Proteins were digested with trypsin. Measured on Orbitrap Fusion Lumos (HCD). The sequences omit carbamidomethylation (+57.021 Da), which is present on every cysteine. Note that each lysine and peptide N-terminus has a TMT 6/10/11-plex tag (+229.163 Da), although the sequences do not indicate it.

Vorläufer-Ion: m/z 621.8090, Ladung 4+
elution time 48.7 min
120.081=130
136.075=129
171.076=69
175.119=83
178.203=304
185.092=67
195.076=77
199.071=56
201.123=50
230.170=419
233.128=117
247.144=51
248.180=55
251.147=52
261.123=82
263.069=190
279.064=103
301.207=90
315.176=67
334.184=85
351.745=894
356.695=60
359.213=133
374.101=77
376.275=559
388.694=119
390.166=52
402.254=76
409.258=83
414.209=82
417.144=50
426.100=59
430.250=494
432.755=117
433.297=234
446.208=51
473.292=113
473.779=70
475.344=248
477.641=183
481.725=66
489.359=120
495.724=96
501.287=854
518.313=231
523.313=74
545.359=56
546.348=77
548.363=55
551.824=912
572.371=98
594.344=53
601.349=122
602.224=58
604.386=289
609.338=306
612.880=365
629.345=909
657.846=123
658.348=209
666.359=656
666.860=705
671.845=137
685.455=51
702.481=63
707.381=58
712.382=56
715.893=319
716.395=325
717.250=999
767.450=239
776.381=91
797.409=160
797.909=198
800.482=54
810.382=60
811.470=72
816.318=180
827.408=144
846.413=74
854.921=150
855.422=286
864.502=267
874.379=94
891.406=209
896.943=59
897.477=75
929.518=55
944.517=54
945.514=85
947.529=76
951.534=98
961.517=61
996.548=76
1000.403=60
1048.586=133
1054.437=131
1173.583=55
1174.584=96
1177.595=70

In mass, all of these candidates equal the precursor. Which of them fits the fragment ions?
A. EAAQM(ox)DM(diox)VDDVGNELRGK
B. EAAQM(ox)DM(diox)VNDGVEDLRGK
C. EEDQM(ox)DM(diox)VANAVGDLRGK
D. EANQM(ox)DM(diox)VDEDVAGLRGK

B, namely EAAQM(ox)DM(diox)VNDGVEDLRGK. Ion matches (b and y): 16 for A, 20 for B, 6 for C and 6 for D.

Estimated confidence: very likely, 90%
Ions assigned:
ion	m/z
y8++	551.824
b4	629.345
y4++	351.745
b3	501.287
y10++ isotope	666.860
y10++	666.359
y1	376.275
b2	430.250
cleaved tag	230.170
y11++ isotope	716.395
y11++	715.893
y9++	609.338
y13++ isotope	855.422
y2	433.297
b6	891.406
y12++ isotope	797.909
internal-M(ox)D	263.069
y12++	797.409
y13++	854.921
b6-CH4SO	827.408
b1	359.213
b7	1054.437
y10-NH3++	657.846
a4	601.349
a3	473.292
internal-DM(diox)	279.064
y3-NH3	572.371
b6-NH3	874.379
b5	776.381
y5++	409.258
a2	402.254
y13-NH3++	846.413
y7++	523.313
y6++	473.779
y4	702.481
internal-M(ox)DM(diox)	426.100
y11-NH3++	707.381
b5-CH4SO	712.382
y6-NH3	929.518
y5-NH3	800.482
y4-NH3	685.455